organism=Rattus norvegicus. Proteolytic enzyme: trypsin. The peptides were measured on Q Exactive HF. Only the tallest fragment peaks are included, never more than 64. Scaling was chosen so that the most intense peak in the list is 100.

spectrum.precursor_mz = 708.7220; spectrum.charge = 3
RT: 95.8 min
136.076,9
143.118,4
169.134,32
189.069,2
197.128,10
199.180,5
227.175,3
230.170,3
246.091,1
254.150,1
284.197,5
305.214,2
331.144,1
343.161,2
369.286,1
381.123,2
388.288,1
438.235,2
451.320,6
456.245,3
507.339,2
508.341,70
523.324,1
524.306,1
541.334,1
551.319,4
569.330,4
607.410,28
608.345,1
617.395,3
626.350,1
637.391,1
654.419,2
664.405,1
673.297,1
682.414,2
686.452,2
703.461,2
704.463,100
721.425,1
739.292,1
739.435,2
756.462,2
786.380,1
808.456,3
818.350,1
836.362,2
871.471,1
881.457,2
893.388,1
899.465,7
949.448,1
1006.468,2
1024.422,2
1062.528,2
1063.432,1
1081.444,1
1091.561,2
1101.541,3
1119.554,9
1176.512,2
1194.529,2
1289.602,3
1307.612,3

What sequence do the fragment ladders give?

The uncharged mass of the precursor at m/z 708.7220 (3+) is 2123.144 Da.

Here is the y series, read from the C-terminus and starting from water plus a proton (19.018):
y1 451.320: +432.302 = K(+304.21)
y2 508.341: +57.021 = G
y3 607.410: +99.069 = V
y4 704.463: +97.053 = P
End of the y ladder to MH+: 1419.69 = unidentified residues

The b ions, taken from the N-terminus, build up from a proton (1.007):
b2 227.175: +226.168 = perhaps L/I + L/I
b3 284.197: +57.022 = G
b? 569.330: +285.133 = maybe E + R, or V + W; order not shown
b? 682.414: +113.084 = L/I
b? 739.435: +57.021 = G
b? 899.465: +160.030 = C(+57.02)
b? 1062.528: +163.063 = Y
b? 1119.554: +57.026 = G
b? 1307.612: +188.058 = maybe G + M; order not shown

b 1307.612 plus y 704.463 differs from the neutral mass plus two protons by 113.08 = L/I

Putting the steps together: [226.168]G[285.133]LGC[Carbamidomethyl]YG[188.058]LPVGK[TMTpro]. This is not a full sequence. Read L as L or I.

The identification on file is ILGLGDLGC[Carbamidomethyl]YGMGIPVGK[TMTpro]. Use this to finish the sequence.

226.168 = IL (calculated 226.168)
285.133 = LGD (calculated 285.132)
188.058 = MG (calculated 188.062)
Its calculated mass is 2123.144 Da, and the precursor gives 2123.144.

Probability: 99%
Assignments: 136.076 [immonium Y] | 169.134 [PV-CO internal] | 189.069 [GM internal] | 197.128 [PV internal] | 199.180 [a2] | 227.175 [b2] | 246.091 [GMG internal] | 254.150 [PVG internal] | 284.197 [b3] | 305.214 [tag ion] | 331.144 [LGC[Carbamidomethyl] internal] | 343.161 [GLGD internal] | 381.123 [GC[Carbamidomethyl]Y internal] | 451.320 [y1] | 508.341 [y2] | 541.334 [a6] | 551.319 [b6-H2O] | 569.330 [b6] | 607.410 [y3] | 654.419 [a7] | 664.405 [b7-H2O] | 682.414 [b7] | 686.452 [y4-H2O] | 704.463 [y4] | 721.425 [b8-H2O] | 739.435 [b8] | 871.471 [a9] | 881.457 [b9-H2O] | 899.465 [b9] | 1062.528 [b10] | 1091.561 [a11] | 1101.541 [b11-H2O] | 1119.554 [b11] | 1289.602 [b13-H2O] | 1307.612 [b13]